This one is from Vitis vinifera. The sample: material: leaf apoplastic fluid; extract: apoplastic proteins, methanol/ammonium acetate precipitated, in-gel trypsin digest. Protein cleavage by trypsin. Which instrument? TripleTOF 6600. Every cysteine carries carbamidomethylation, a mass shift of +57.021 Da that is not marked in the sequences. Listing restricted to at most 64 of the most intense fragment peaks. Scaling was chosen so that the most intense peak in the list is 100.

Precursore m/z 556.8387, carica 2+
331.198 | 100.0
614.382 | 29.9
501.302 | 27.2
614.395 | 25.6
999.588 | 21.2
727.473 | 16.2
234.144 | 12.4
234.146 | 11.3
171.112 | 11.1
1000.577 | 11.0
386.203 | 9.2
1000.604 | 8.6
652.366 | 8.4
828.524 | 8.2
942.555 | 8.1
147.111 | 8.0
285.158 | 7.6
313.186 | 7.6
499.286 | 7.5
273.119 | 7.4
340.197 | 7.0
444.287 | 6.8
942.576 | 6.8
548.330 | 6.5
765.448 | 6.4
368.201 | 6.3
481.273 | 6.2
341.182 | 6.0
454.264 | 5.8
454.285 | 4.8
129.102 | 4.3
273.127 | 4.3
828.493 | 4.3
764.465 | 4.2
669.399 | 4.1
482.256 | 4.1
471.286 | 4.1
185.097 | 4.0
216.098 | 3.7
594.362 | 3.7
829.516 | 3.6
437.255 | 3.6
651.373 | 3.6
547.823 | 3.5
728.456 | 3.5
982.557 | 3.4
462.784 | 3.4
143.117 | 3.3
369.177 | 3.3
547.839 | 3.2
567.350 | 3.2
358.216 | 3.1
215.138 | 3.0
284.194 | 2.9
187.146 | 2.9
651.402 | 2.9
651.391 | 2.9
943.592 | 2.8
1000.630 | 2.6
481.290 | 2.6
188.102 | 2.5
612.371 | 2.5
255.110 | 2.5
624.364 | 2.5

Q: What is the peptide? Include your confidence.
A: IGNTLLGIPSK
Reliability: very strong

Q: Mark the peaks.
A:
- 129.102: y1-H2O
- 143.117: a2
- 147.111: y1
- 171.112: b2
- 187.146: TL-CO internal
- 188.102: NT-CO internal
- 215.138: TL internal
- 216.098: NT internal
- 234.144: y2
- 255.110: GNT-H2O internal
- 273.119: GNT internal
- 284.194: LLG internal
- 285.158: b3
- 313.186: y3-H2O
- 331.198: y3
- 368.201: b4-H2O
- 369.177: b4-NH3
- 386.203: b4
- 444.287: y4
- 462.784: y9-H2O^2+
- 471.286: a5
- 481.273: b5-H2O
- 482.256: b5-NH3
- 499.286: b5
- 501.302: y5
- 547.839: prec-H2O^2+
- 548.330: prec-NH3^2+
- 594.362: b6-H2O
- 612.371: b6
- 614.382: y6
- 651.391: b7-H2O
- 652.366: b7-NH3
- 669.399: b7
- 727.473: y7
- 764.465: b8-H2O
- 765.448: b8-NH3
- 828.524: y8
- 829.516: y8 isotope
- 942.555: y9
- 982.557: y10-NH3
- 999.588: y10
- 1000.577: y10 isotope
- 1000.604: y10 isotope

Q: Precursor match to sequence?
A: Since the calculated m/z is 556.8373, the error works out to +2.5 ppm.

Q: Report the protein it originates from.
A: Aspartic proteinase nepenthesin-2 (nep2_1, A0A438JAU8), residues 301 to 311 (not unique: other genes encoding it, 2).

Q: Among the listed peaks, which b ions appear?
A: b2, b3, b4, b5, b6 and b7.

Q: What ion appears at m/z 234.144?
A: The peak at m/z 234.144 comes from y2, that is, the last 2 residues (SK), charge 1+.